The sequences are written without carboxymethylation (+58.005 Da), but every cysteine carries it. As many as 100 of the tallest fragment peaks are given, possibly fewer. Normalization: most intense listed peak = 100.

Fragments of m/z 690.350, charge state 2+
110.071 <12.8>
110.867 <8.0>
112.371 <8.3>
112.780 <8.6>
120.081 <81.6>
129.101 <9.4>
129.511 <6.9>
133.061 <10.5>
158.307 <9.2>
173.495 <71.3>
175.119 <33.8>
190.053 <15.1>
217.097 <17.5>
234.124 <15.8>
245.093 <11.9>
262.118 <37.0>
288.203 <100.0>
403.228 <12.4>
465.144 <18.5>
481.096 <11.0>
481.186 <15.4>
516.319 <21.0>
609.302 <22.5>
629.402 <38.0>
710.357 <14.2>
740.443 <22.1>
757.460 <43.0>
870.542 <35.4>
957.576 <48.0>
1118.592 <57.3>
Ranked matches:
1) FNCSLQILDLR (0.99)
PTMs: only the fixed ones | Chemical formula: C60H98N16O19S | Monoisotopic mass: 1378.6915 Da | Matched intensity: 66% | Species: Homo sapiens | Measured neutral mass: 1378.685 Da
Interpreted peaks: y1 +R 175.119; y2 +L 288.203; y3 +D 403.228; y4 +L 516.319; y5 +I 629.402; y6 +Q 757.460; y7 +L 870.542; y8 +S 957.576; y9 +C 1118.592; b2 +FN 262.118; b2-NH3 245.093; a2 234.124; imm. F 120.081

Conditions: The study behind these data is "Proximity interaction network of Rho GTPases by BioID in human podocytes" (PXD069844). The sample comes from Homo sapiens. Conditions of this sample: material: immortalized podocytes, streptavidin pulldown. The proteins had been digested by trypsin. The peptides were measured on Orbitrap Fusion.